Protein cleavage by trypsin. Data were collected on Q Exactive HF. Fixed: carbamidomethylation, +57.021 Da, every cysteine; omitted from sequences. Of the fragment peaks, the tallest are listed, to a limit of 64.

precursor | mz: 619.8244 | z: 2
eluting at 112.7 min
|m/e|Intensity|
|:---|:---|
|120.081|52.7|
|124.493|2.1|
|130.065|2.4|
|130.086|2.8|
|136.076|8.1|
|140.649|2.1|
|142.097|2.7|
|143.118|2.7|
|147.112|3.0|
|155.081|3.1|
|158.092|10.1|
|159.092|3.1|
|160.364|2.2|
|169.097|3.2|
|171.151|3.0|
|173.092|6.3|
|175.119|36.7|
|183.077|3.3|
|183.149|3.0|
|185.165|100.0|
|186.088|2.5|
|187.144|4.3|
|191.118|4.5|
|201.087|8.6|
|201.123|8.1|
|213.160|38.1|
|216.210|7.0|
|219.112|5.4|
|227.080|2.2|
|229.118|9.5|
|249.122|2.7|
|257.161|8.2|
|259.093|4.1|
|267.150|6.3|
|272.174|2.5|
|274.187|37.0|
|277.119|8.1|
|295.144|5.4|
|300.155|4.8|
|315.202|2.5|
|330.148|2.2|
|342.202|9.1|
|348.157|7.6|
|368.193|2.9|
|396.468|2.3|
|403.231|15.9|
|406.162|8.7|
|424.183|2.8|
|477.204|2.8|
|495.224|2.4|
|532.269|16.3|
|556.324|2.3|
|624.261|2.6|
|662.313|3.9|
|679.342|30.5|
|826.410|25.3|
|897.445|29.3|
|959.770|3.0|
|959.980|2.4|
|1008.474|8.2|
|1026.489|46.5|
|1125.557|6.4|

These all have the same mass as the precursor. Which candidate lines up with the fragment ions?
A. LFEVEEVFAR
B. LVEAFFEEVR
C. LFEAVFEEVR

B, peptide LVEAFFEEVR.

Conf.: 99%
Fragment annotation:
* 185.165 = a2
* 120.081 = immonium F
* 1026.489 = y8
* 213.160 = b2
* 274.187 = y2
* 175.119 = y1
* 679.342 = y5
* 897.445 = y7
* 826.410 = y6
* 532.269 = y4
* 403.231 = y3
* 158.092 = y1-NH3
* 229.118 = int. VE
* 342.202 = b3
* 406.162 = int. FEE
* 201.087 = int. EA
* 1008.474 = y8-H2O
* 257.161 = y2-NH3
* 277.119 = int. FE
* 201.123 = int. VE-CO
* 348.157 = int. EAF
* 1125.557 = y9
* 173.092 = int. EA-CO
* 267.150 = int. FF-CO
* 295.144 = int. FF
* 219.112 = int. AF
* 300.155 = int. VEA
* 191.118 = int. AF-CO
* 259.093 = int. EE
* 662.313 = y5-NH3
* 183.077 = int. EA-H2O
* 249.122 = int. FE-CO
* 495.224 = int. EAFF